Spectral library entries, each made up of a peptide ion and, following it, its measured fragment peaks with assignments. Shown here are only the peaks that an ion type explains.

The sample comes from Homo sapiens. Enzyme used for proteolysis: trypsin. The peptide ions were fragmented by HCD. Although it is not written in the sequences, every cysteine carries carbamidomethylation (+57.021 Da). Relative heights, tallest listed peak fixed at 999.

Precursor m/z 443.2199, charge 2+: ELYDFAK
<pre>
  120.081 (111) = immonium F
  129.102 (192) = y1-H2O
  130.086 (163) = y1-NH3
  136.075 (999) = immonium Y
  147.112 (261) = y1
  191.117 (25) = internal FA-CO
  200.139 (80) = y2-H2O
  201.123 (22) = y2-NH3
  215.139 (245) = a2
  218.149 (319) = y2
  219.112 (21) = internal FA
  225.123 (75) = b2-H2O
  235.107 (96) = internal DF-CO
  243.133 (18) = b2
  251.102 (48) = internal YD-CO
  263.102 (94) = internal DF
  279.097 (215) = internal YD
  322.157 (40) = y5^2
  334.139 (42) = internal DFA
  365.217 (493) = y3
  388.184 (27) = b3-H2O
  426.165 (105) = internal YDF
  462.233 (41) = y4-H2O
  463.220 (45) = y4-NH3
  480.244 (551) = y4
  497.204 (26) = internal YDFA
  503.214 (44) = b4-H2O
  625.295 (29) = y5-H2O
  643.307 (362) = y5
</pre>
Est. probability: 0.99

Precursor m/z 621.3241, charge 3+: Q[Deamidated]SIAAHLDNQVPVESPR
<pre>
  110.073 (24) = immonium H
  169.136 (82) = internal VP-CO
  175.121 (21) = y1
  197.131 (39) = internal VP
  199.074 (23) = b2-H2O
  217.084 (19) = b2
  255.148 (33) = y2-NH3
  272.175 (26) = y2
  312.160 (54) = b3-H2O
  342.693 (56) = y6^2
  359.210 (69) = y3
  383.199 (36) = b4-H2O
  454.236 (17) = b5-H2O
  480.226 (19) = internal HLDN
  488.254 (92) = y4
  587.323 (58) = y5
  609.305 (23) = b6
  667.352 (23) = y6-NH3
  684.377 (999) = y6
  722.389 (22) = b7
  783.454 (32) = y7
  819.410 (49) = b8-H2O
  933.462 (27) = b9-H2O
  951.477 (60) = b9
  1061.513 (61) = b10-H2O
  1079.526 (163) = b10
  1160.594 (17) = b11-H2O
  1161.575 (17) = b11-NH3
  1178.604 (33) = b11
</pre>
Est. probability: 0.99